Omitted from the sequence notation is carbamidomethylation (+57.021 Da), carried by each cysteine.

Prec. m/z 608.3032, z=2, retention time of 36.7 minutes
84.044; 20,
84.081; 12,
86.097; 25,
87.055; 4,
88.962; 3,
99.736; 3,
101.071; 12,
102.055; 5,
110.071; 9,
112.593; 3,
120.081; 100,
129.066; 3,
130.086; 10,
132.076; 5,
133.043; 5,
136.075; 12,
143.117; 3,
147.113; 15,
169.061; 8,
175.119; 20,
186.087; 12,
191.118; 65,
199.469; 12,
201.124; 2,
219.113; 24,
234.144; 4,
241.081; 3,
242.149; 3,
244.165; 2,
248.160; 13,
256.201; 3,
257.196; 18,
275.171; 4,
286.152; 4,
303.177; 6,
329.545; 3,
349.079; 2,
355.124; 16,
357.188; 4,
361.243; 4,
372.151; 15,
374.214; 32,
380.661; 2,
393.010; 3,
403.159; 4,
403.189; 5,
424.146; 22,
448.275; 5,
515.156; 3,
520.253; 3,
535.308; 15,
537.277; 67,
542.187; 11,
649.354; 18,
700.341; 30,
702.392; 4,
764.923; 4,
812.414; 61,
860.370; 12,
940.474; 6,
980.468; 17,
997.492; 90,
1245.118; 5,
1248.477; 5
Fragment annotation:
ion	m/z
imm. Q-NH3	84.044
imm. K-NH3	84.081
imm. L/I	86.097
imm. N	87.055
imm. Q	101.071
imm. F	120.081
y1-NH3	130.086
imm. Y	136.075
y1	147.113
int(GQ)	186.087
a2	191.118
int(SL)	201.124
b2	219.113
y2	248.160
y3	361.243
y4	448.275
y5	535.308
y6	649.354
y7	812.414
y8	940.474
y9-NH3	980.468
y9	997.492
Candidates:
#1 AFGQYNSSLTK [99%]
Molecular formula: C54H82N14O18 | Mass error: -1.1 ppm | Matched intensity: 59% | Bond coverage: 9 of 10 | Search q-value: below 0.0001

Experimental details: Sample source (organism): Schistosoma mansoni. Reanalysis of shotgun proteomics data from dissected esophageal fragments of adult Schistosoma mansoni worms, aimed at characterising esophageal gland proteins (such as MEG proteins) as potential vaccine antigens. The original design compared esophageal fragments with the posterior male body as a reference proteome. Sample details: material: esophageal fragment of adult worm; time: adult, 45 days after mouse infection. For digestion, trypsin was used. The spectra were recorded on Q Exactive HF.